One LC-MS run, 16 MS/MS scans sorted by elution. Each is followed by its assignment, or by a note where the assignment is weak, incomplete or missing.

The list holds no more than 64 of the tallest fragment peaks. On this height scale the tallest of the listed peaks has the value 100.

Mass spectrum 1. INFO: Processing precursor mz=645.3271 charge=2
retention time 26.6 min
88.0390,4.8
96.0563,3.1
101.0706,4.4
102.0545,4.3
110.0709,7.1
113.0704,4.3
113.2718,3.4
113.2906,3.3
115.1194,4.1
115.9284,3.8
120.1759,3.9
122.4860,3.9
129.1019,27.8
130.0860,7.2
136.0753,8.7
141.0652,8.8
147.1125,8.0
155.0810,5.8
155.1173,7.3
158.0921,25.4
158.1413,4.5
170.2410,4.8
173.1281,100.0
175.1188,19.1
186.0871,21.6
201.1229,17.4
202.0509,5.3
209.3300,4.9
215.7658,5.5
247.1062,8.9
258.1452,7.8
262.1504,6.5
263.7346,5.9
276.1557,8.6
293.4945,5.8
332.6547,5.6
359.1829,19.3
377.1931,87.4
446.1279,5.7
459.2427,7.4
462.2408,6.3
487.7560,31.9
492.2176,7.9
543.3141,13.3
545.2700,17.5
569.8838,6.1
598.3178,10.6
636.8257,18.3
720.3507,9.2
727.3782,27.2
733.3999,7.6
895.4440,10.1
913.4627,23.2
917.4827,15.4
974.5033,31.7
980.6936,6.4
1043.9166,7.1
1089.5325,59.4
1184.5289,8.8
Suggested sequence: TVDGPSLKDW[+15.9949]R
How sure: 90%
Mods: oxidation on W10
Calculated mass: 1288.6412 Da
Precursor error: -1.2 ppm
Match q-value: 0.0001
Observed mass: 1288.640 Da
Peak annotations:
- Imm-D, 88.0390
- internal GP, 155.0810
- y1-17, 158.0921
- a2, 173.1281
- y1, 175.1188
- b2, 201.1229
- y2-18, 359.1829
- y2, 377.1931
- y7^2, 459.2427
- y8^2, 487.7560
- y3, 492.2176
- y9^2, 545.2700
- y5, 733.3999
- b9-18, 895.4440
- b9, 913.4627
- y7, 917.4827
- y8, 974.5033
- y9, 1089.5325

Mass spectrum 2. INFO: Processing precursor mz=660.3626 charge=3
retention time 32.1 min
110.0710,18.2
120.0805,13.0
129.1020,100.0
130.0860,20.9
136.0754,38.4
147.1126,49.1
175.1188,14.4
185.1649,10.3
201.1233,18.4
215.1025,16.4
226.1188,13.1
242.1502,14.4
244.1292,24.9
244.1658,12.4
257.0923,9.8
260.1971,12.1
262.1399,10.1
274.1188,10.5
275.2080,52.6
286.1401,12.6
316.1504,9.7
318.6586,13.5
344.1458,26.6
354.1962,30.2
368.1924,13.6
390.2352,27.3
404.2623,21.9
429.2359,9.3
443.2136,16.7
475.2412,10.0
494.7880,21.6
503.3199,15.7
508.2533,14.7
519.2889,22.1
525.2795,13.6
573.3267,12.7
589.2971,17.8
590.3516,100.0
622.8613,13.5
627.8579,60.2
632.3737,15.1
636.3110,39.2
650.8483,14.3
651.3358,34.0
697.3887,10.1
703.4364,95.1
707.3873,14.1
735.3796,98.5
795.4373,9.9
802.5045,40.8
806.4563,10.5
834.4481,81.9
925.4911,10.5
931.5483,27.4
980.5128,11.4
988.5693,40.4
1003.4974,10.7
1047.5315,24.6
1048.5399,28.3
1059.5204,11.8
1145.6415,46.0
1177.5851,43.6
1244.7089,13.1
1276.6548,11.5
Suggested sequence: unidentified
Observed mass: 1978.066 Da

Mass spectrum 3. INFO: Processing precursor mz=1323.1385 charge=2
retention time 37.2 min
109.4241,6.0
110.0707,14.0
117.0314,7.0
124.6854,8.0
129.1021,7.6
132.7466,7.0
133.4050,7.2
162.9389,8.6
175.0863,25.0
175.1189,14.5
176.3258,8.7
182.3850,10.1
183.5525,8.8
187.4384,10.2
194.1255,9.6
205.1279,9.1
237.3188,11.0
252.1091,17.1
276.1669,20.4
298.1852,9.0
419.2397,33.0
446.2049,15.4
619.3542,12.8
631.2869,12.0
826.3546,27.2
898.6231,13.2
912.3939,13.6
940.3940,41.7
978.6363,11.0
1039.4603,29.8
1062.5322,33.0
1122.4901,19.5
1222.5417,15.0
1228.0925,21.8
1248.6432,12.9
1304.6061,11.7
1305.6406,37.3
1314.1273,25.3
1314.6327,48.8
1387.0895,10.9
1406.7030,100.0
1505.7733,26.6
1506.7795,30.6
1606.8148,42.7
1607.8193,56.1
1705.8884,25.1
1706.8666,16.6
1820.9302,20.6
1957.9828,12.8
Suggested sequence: TAW[+15.9949]AQDHNVTVTGSVGNGTNSLPFR
How sure: 70%
Also possible: something unlisted 30%
Observed mass: 2644.262 Da
Peak annotations:
- Imm-H, 110.0707
- y1, 175.1189
- internal HN, 252.1091
- y3, 419.2397
- b4, 446.2049
- y5, 619.3542
- b7, 826.3546
- a8, 912.3939
- b8, 940.3940
- b9, 1039.4603
- y10, 1062.5322
- b10-18, 1122.4901
- b11-17, 1222.5417
- y23-18^2, 1228.0925
- y12, 1248.6432
- y13, 1305.6406
- parent-18^2, 1314.1273
- parent-17^2, 1314.6327
- y14, 1406.7030
- y15, 1505.7733
- y15 iso1, 1506.7795
- y16, 1606.8148
- y16 iso1, 1607.8193
- y17, 1705.8884

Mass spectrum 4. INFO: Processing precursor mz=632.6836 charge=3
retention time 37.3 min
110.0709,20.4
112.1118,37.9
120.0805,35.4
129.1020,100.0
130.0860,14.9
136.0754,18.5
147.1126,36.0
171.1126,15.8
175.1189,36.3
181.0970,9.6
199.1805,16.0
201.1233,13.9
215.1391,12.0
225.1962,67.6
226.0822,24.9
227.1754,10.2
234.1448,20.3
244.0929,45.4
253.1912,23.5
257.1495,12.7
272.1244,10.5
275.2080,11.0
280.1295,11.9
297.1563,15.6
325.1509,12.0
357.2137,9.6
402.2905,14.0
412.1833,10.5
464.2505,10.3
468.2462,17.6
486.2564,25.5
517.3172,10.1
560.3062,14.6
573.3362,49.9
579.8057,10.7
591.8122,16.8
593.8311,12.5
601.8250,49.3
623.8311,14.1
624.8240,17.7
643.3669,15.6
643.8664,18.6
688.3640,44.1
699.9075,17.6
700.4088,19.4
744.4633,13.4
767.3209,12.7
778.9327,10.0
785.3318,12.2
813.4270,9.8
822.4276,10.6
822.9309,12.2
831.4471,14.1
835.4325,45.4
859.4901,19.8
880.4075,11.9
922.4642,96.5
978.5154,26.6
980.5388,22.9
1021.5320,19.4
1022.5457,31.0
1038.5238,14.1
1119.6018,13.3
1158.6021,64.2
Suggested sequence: [+26.0157]-IIEEKVPENDTLDVKK
How sure: 30%
Also possible: something unlisted 70%
Observed mass: 1895.029 Da
Peak annotations:
- a1, 112.1118
- y1-18, 129.1020
- y1-17, 130.0860
- y1, 147.1126
- a2, 225.1962
- b2, 253.1912
- y2, 275.2080
- y10^2, 579.8057
- y14-18^2, 813.4270
- y14^2, 822.4276
- y14^2 iso1, 822.9309
- y10, 1158.6021

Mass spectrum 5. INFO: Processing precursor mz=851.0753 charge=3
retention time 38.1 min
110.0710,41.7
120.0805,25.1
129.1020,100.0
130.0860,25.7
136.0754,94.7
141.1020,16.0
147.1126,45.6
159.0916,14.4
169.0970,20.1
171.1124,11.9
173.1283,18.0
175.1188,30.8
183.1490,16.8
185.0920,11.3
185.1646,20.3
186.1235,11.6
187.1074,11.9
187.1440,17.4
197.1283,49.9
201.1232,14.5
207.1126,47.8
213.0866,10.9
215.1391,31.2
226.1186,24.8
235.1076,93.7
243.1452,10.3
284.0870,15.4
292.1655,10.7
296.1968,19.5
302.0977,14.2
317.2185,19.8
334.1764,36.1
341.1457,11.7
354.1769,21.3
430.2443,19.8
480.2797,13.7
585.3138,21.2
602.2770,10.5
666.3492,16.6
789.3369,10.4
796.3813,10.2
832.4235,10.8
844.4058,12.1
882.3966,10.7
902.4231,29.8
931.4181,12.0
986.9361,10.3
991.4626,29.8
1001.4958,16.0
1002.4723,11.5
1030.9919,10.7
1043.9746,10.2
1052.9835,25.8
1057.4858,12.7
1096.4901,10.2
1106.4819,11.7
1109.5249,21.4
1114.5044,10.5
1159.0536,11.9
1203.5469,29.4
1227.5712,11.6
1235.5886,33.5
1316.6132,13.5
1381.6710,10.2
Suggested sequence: YAVITSVDRDDLPDYGADHW[+15.9949]VK
How sure: 35%
Also possible: something unlisted 65%
Observed mass: 2550.204 Da
Peak annotations:
- Imm-H, 110.0710
- y1-18, 129.1020
- y1-17, 130.0860
- Imm-Y, 136.0754
- y1, 147.1126
- Imm-W, 159.0916
- internal SV-18, 169.0970
- internal AV, 171.1124
- internal PD-28, 185.0920
- internal SV, 187.1074
- internal IT-28, 187.1440
- internal IT-18, 197.1283
- a2, 207.1126
- internal PD, 213.0866
- internal IT, 215.1391
- b2, 235.1076
- b3, 334.1764
- y3-18, 430.2443
- y4, 585.3138
- y10^2, 602.2770
- y8, 991.4626
- b19-17^2, 1043.9746
- y18^2, 1052.9835
- y9, 1106.4819
- y19^2, 1109.5249
- y20^2, 1159.0536
- y10, 1203.5469
- b11, 1235.5886
- y11, 1316.6132

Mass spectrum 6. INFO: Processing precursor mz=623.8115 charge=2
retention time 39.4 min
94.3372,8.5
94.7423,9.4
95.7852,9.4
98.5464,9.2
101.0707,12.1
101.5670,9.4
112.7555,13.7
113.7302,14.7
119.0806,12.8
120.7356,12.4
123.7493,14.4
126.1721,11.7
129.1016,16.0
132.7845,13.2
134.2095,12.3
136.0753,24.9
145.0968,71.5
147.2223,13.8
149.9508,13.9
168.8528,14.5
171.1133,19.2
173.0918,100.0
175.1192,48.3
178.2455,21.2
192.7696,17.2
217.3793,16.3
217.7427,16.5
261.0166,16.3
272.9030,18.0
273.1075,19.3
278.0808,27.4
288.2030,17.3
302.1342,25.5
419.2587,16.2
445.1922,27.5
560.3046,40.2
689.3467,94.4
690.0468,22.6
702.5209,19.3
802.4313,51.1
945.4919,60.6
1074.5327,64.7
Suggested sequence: TAEE[+14.0157]IEE[+14.0157]LER
How sure: 45%
Also possible: TAEE[+14.0157]IEELE[+14.0157]R 45%
Observed mass: 1245.608 Da
Peak annotations (first sequence):
- a2, 145.0968
- b2, 173.0918
- y1, 175.1192
- internal EE[+14.0157], 273.1075
- b3, 302.1342
- b4, 445.1922
- y4, 560.3046
- y5, 689.3467
- y6, 802.4313
- y7, 945.4919
- y8, 1074.5327

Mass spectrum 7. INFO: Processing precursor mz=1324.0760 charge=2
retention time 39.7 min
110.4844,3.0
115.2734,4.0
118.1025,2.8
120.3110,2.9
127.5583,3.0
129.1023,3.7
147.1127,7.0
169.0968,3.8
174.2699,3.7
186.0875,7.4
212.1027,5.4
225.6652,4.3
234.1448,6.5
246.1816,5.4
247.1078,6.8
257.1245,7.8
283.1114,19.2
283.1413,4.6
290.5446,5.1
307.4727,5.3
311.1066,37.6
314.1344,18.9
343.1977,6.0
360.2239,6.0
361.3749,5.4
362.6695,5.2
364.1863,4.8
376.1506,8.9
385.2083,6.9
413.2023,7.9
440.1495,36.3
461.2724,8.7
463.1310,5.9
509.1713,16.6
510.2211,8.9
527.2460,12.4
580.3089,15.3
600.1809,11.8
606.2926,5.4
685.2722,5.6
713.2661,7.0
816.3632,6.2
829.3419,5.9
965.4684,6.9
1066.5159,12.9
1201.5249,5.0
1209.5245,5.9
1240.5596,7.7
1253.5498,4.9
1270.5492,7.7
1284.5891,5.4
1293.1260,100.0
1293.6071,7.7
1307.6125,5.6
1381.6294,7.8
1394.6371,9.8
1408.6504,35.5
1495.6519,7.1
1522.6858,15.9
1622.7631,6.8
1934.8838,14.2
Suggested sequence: unidentified
Observed mass: 2646.137 Da

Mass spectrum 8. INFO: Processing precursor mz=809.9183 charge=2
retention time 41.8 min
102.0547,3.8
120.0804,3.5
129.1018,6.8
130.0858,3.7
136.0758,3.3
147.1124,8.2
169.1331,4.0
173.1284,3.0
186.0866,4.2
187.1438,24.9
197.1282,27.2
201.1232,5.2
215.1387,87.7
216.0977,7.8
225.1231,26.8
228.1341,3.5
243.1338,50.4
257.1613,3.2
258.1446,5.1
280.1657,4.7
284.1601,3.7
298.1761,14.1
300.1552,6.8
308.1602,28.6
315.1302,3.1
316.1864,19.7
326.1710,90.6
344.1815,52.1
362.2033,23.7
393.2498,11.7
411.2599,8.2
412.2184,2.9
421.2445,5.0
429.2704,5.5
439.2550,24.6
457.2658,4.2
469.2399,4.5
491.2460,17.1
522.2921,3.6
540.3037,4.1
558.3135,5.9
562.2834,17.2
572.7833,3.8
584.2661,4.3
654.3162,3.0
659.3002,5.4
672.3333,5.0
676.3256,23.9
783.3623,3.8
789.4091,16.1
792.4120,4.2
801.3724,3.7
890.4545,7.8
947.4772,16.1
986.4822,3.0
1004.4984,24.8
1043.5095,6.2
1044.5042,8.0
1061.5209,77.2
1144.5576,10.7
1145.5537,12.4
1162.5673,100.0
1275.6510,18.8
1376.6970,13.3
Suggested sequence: [+42.0106]-SLTITGGGTLNAESQK
How sure: 85%
Also possible: something unlisted 15%
Mods: acetylation on the N-terminus
Calculated mass: 1617.8210 Da
Precursor error: +0.7 ppm
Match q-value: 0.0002
Observed mass: 1617.822 Da
Peak annotations:
- a1, 102.0547
- y1-18, 129.1018
- y1-17, 130.0858
- y1, 147.1124
- internal NA, 186.0866
- a2, 215.1387
- internal SQ, 216.0977
- b2-18, 225.1231
- internal LN, 228.1341
- b2, 243.1338
- y2-18, 257.1613
- y2-17, 258.1446
- internal NAE, 315.1302
- a3, 316.1864
- b3-18, 326.1710
- b3, 344.1815
- y3, 362.2033
- a4, 429.2704
- b4-18, 439.2550
- b4, 457.2658
- y4, 491.2460
- b5-18, 540.3037
- b5, 558.3135
- y5, 562.2834
- y12-18^2, 572.7833
- y6-17, 659.3002
- y6, 676.3256
- y7, 789.4091
- y8, 890.4545
- y9, 947.4772
- y10-18, 986.4822
- y10, 1004.4984
- y11-18, 1043.5095
- y11-17, 1044.5042
- y11, 1061.5209
- y12-18, 1144.5576
- y12-18 iso1, 1145.5537
- y12, 1162.5673
- y13, 1275.6510
- y14, 1376.6970

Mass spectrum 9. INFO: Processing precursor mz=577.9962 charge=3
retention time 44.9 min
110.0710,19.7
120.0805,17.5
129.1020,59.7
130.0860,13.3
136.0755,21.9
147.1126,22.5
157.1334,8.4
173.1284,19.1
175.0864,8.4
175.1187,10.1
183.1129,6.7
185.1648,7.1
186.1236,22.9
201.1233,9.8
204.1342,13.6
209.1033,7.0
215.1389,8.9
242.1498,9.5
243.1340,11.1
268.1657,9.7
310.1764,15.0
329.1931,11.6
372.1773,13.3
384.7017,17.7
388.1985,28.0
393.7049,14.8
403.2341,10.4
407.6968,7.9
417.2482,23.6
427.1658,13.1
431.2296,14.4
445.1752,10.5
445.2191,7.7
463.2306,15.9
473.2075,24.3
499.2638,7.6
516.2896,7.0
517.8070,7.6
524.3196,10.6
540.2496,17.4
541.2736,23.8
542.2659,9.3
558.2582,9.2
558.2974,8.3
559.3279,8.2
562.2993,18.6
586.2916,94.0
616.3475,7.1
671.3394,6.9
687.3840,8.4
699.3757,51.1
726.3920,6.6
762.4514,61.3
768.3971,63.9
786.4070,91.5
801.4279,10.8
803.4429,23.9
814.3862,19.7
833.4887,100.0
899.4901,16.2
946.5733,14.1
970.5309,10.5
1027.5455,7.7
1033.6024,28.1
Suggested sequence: M[+15.9949]LE[-18.0106]TILSIAGKPGLYK
How sure: 50%
Also possible: M[+15.9949]LET[-18.0106]ILSIAGKPGLYK 35%; something unlisted 15%
Observed mass: 1730.967 Da
Peak annotations (first sequence):
- y1-18, 129.1020
- y1-17, 130.0860
- Imm-Y, 136.0755
- y1, 147.1126
- internal LS-28, 173.1284
- internal LS-18, 183.1129
- internal GK, 186.1236
- internal LS, 201.1233
- internal TI, 215.1389
- internal IAG, 242.1498
- internal PGL, 268.1657
- y2, 310.1764
- y8^2, 417.2482
- internal PGLY, 431.2296
- b4, 473.2075
- a5, 558.2974
- b5, 586.2916
- b6, 699.3757
- y7, 762.4514
- b7-18, 768.3971
- b7, 786.4070
- y8, 833.4887
- b8, 899.4901
- y9, 946.5733
- b9, 970.5309
- b10, 1027.5455
- y10, 1033.6024

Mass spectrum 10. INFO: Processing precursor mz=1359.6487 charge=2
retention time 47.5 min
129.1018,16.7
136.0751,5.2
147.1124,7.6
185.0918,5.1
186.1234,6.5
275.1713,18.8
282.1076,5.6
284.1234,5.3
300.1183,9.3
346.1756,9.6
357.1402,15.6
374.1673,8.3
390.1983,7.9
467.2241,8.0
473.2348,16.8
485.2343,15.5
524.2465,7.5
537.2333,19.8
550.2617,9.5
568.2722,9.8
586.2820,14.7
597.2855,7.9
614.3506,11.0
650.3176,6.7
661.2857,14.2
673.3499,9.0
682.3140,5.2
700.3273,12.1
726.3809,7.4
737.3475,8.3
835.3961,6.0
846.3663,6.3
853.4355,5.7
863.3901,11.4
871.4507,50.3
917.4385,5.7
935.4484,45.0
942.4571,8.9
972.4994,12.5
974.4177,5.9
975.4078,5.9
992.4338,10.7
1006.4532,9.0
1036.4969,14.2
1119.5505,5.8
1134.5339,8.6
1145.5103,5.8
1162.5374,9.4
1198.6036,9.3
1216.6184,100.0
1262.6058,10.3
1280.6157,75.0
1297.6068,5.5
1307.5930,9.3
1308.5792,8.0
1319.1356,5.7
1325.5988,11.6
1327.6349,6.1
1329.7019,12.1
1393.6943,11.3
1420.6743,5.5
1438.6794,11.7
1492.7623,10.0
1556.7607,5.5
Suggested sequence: [+26.0157]-ASDGKTNYEGLYIPFTPTSIM[+15.9949]DGAK
How sure: 90%
Mods: an acetaldehyde adduct on the N-terminus and oxidation on M21
Calculated mass: 2717.2894 Da
Precursor error: -2.4 ppm
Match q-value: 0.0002
Observed mass: 2717.283 Da
Peak annotations:
- y1-18, 129.1018
- Imm-Y, 136.0751
- y1, 147.1124
- b2, 185.0918
- internal GK, 186.1234
- y3, 275.1713
- b3-18, 282.1076
- b3, 300.1183
- internal PFT, 346.1756
- b4, 357.1402
- y4, 390.1983
- b5-18, 467.2241
- y5-64, 473.2348
- b5, 485.2343
- y5, 537.2333
- b6-18, 568.2722
- b6, 586.2820
- y6, 650.3176
- internal PTSIM[+15.9949]D, 661.2857
- y7-64, 673.3499
- b7-18, 682.3140
- b7, 700.3273
- y7, 737.3475
- a8, 835.3961
- b8-17, 846.3663
- b8, 863.3901
- y9-64, 871.4507
- y9-18, 917.4385
- y9, 935.4484
- y10-64, 972.4994
- b9-18, 974.4177
- b9-17, 975.4078
- b9, 992.4338
- y10, 1036.4969
- a11, 1134.5339
- b11-17, 1145.5103
- b11, 1162.5374
- y12-64, 1216.6184
- y12-18, 1262.6058
- y12, 1280.6157
- a12, 1297.6068
- b12-18, 1307.5930
- b12-17, 1308.5792
- b12, 1325.5988
- y13-64, 1329.7019
- y13, 1393.6943
- b13-18, 1420.6743
- b13, 1438.6794
- y14-64, 1492.7623
- y14, 1556.7607

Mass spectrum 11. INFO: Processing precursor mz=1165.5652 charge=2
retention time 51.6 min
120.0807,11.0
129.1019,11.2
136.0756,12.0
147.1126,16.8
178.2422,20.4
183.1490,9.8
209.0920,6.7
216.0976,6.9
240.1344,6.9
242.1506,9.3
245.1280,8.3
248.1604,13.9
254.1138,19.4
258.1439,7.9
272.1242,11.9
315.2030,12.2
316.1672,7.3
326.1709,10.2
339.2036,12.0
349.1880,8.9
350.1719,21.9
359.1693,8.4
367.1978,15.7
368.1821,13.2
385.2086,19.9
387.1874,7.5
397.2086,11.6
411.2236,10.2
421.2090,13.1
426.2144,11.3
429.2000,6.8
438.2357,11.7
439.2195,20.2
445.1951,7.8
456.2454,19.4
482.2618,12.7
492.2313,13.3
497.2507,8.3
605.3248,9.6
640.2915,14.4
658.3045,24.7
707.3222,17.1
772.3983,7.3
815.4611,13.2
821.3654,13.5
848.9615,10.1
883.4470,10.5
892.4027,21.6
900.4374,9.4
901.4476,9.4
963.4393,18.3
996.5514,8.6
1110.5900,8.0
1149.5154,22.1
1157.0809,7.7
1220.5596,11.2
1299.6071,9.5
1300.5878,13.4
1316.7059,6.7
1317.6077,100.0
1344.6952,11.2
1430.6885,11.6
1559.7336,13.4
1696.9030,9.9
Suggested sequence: [+42.0106]-QTLASDIEIPAWAANSQSEEK
How sure: 90%
Mods: acetylation on the N-terminus
Calculated mass: 2329.1074 Da
Precursor error: +3.6 ppm
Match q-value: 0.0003
Observed mass: 2329.116 Da
Peak annotations:
- y1-18, 129.1019
- y1, 147.1126
- internal SQ, 216.0976
- b2-18, 254.1138
- y2-18, 258.1439
- b2, 272.1242
- b3-18, 367.1978
- b3-17, 368.1821
- b3, 385.2086
- y3-18, 387.1874
- internal EIPA, 411.2236
- internal PAWA, 426.2144
- b4-18, 438.2357
- b4-17, 439.2195
- internal SDIE, 445.1951
- b4, 456.2454
- y4, 492.2313
- internal PAWAA, 497.2507
- b6-18, 640.2915
- b6, 658.3045
- y6, 707.3222
- y7, 821.3654
- y8, 892.4027
- b8, 900.4374
- b8 iso1, 901.4476
- y9, 963.4393
- y10, 1149.5154
- y11, 1220.5596
- y12-18, 1299.6071
- y12-17, 1300.5878
- y12, 1317.6077
- y13, 1430.6885
- y14, 1559.7336

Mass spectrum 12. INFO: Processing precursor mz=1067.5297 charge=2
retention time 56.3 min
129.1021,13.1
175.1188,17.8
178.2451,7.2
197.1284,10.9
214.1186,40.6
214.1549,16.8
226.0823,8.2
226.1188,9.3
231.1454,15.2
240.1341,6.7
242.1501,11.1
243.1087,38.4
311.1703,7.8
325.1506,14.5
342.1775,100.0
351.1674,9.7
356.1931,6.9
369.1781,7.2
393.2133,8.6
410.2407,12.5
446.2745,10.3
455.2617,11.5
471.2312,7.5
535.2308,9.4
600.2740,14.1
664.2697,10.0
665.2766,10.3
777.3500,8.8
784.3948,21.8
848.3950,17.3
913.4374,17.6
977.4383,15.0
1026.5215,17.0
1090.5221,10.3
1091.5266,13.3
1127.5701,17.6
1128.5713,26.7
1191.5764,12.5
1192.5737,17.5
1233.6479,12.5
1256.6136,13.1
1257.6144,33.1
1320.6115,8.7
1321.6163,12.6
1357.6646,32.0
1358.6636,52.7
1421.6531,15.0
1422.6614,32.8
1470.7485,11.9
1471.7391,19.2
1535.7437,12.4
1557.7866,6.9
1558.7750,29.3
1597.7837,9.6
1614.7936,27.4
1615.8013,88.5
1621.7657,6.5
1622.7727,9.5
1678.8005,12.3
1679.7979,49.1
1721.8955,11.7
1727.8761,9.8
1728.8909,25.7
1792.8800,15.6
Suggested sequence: VNQIGSLTETLEAIEMAHR, carrying a sodium ion in place of a proton (+21.982 Da) at an undetermined site
How sure: 90%
Observed mass: 2133.045 Da
Peak annotations:
- y1, 175.1188
- b2, 214.1186
- b3-17, 325.1506
- b3, 342.1775
- internal NQI, 356.1931
- b4, 455.2617
- y5, 665.2766
- y9, 1091.5266
- y10, 1192.5737
- y11, 1321.6163
- y12, 1422.6614
- y13, 1535.7437
- y14, 1622.7727
- y15, 1679.7979
- y16, 1792.8800

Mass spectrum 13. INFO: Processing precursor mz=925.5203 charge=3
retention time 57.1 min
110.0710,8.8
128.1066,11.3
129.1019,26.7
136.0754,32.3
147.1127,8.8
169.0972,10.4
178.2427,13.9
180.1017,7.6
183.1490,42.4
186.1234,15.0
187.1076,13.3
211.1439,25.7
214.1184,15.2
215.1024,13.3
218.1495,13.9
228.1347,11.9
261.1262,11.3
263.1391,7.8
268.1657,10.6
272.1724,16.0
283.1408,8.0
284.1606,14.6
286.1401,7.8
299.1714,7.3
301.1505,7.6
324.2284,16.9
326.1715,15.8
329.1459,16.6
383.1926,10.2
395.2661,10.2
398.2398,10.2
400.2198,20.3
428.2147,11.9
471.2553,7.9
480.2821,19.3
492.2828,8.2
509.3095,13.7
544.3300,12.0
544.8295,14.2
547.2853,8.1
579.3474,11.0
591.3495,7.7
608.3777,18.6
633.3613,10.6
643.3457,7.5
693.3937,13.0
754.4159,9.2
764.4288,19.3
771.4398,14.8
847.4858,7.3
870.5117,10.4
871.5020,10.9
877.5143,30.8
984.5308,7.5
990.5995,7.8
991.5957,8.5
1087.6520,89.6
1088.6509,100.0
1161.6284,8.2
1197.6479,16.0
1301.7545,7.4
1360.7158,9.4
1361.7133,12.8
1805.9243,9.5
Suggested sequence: GGVDVAQTLKLDYINVPILANVYVAK isolated at M+1
How sure: 45%
Also possible: GGVDVAQTLKLDYIN[+0.9840]VPILANVYVAK 45%
Observed mass: 2773.539 Da (M+1 peak)
Peak annotations (first sequence):
- y1-18, 129.1019
- Imm-Y, 136.0754
- y1, 147.1127
- a3, 186.1234
- b3, 214.1184
- y2, 218.1495
- internal DVA, 286.1401
- internal VAQ, 299.1714
- a4, 301.1505
- internal PIL, 324.2284
- b4, 329.1459
- internal PILA, 395.2661
- internal LANV, 398.2398
- a5, 400.2198
- b5, 428.2147
- y4, 480.2821
- internal PILAN, 509.3095
- y10^2, 544.3300
- y10^2 iso1, 544.8295
- y5, 579.3474
- internal PILANV, 608.3777
- y6, 693.3937
- y7, 764.4288
- y8, 877.5143
- y9, 990.5995
- y9 iso1, 991.5957
- y10, 1087.6520
- y10 iso1, 1088.6509
- b12, 1197.6479
- b13, 1360.7158
- b13 iso1, 1361.7133

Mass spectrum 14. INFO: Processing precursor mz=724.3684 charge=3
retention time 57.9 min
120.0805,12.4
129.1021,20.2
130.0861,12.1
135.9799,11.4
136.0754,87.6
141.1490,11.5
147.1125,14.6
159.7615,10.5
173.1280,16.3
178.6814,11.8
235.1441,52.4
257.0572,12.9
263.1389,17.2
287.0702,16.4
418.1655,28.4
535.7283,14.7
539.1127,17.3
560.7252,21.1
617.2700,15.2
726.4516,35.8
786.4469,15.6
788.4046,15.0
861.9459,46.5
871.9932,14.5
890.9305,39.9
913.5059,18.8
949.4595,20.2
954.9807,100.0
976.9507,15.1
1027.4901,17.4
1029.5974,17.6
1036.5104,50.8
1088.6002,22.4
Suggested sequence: VYADFAEQWLAIPVVQGVK and a potassium ion in place of a proton (+37.956 Da), position not fixed by the fragments
How sure: 40%
Also possible: something unlisted 60%
Observed mass: 2170.083 Da
Peak annotations:
- Imm-F, 120.0805
- y1-18, 129.1021
- y1-17, 130.0861
- Imm-Y, 136.0754
- y1, 147.1125
- a2, 235.1441
- b2, 263.1389
- y7, 726.4516
- y14^2, 788.4046
- y15^2, 861.9459
- y17^2, 954.9807
- y18^2, 1036.5104

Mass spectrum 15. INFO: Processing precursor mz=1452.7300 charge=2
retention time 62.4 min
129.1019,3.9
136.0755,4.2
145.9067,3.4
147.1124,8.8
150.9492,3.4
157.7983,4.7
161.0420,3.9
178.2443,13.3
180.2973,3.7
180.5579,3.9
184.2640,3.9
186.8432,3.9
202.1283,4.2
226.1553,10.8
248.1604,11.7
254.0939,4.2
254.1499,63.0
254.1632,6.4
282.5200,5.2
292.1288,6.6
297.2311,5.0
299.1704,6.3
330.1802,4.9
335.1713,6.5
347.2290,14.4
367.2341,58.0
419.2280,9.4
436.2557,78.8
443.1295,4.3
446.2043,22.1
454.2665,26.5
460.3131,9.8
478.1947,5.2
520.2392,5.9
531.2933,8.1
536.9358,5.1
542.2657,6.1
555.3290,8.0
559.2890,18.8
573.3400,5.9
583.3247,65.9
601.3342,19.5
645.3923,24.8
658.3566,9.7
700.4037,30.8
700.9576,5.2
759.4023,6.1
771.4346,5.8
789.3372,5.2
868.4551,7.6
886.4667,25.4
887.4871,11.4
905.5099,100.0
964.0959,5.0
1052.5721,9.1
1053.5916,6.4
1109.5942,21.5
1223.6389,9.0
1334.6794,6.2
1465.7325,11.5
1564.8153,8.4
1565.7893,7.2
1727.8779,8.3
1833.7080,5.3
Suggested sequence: [+26.0157]-LNLSFVADYQYVNQNGFPYGQIVTK
How sure: 90%
Mods: an acetaldehyde adduct on the N-terminus
Calculated mass: 2903.4494 Da
Precursor error: -1.4 ppm
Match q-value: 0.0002
Observed mass: 2903.445 Da
Peak annotations:
- y1-18, 129.1019
- Imm-Y, 136.0755
- y1, 147.1124
- a2, 226.1553
- y2, 248.1604
- b2, 254.1499
- internal YQ, 292.1288
- internal GQI, 299.1704
- y3, 347.2290
- b3, 367.2341
- b4-18, 436.2557
- internal PYGQ, 446.2043
- b4, 454.2665
- y4, 460.3131
- internal ADYQ, 478.1947
- internal PYGQI, 559.2890
- a5, 573.3400
- b5-18, 583.3247
- b5, 601.3342
- y6, 645.3923
- internal PYGQIV, 658.3566
- b6, 700.4037
- b7, 771.4346
- b8-18, 868.4551
- b8, 886.4667
- y8, 905.5099
- y9, 1052.5721
- y10, 1109.5942
- y11, 1223.6389
- y12-17, 1334.6794
- y13, 1465.7325
- y14, 1564.8153
- y15, 1727.8779

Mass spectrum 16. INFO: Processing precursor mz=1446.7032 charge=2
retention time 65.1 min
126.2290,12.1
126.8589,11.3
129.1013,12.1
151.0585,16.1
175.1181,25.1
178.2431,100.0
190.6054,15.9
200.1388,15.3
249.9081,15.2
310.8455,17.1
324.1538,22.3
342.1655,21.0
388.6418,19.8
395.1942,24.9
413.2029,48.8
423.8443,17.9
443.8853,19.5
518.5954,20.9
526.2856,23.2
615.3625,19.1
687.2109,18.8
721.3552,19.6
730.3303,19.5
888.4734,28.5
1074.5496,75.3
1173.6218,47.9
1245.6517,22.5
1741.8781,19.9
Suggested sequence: [+42.0106]-EGLALLNGTQNM[+15.9949]NSFAVWC[+57.0215]LLQAQR
How sure: 35%
Also possible: something unlisted 65%
Observed mass: 2891.392 Da
Peak annotations:
- y1, 175.1181
- b3-18, 324.1538
- b3, 342.1655
- b4-18, 395.1942
- b4, 413.2029
- b5, 526.2856
- y5, 615.3625
- y7, 888.4734
- y8, 1074.5496
- y9, 1173.6218

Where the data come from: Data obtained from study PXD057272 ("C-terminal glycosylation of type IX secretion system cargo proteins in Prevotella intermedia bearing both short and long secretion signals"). The sample under study is from Prevotella intermedia ATCC 25611 = DSM 20706. Sample conditions: strain: ATCC 25611; medium: brain-heart infusion and tryptic soy broth with hemin, vitamin K and cysteine; time: 24 h growth. The sample was digested using trypsin. The spectra were recorded on Orbitrap Fusion Lumos.